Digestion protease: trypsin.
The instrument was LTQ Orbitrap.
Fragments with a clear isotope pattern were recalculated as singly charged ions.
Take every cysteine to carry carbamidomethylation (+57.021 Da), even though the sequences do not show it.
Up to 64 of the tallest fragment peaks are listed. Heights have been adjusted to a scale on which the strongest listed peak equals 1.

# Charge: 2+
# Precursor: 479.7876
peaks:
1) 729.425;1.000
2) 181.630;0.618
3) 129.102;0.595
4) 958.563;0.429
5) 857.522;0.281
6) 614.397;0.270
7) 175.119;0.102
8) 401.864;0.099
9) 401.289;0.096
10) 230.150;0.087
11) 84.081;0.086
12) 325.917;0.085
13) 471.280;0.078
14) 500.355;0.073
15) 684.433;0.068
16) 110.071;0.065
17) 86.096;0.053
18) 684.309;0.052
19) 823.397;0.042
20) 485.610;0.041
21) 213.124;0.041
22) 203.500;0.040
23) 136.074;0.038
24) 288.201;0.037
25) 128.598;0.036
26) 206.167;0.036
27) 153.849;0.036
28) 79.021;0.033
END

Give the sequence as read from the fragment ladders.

Precursor record: m/z 479.7876 | charge 2+ | neutral mass 957.561 Da.

y ladder from the C-terminus, baseline water + proton = 19.018:
y1 175.119: +156.101 = R
y2 288.201: +113.082 = L/I
y3 401.289: +113.088 = L/I
y4 500.355: +99.066 = V
y5 614.397: +114.042 = N
y6 729.425: +115.028 = D
y7 857.522: +128.097 = K
Mass difference, last y ion to MH+: 101.05 = T

The spectrum matches TKDNVILR, whose calculated mass is 957.561 Da. The steps do not tell L from I, so the letters chosen there are not shown by the ladders.

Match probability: 99%
Explained peaks:
84.081,imm. K-NH3
86.096,imm. L/I
175.119,y1
213.124,b2-NH3
230.150,b2
288.201,y2
401.289,y3
500.355,y4
614.397,y5
729.425,y6
857.522,y7
958.563,p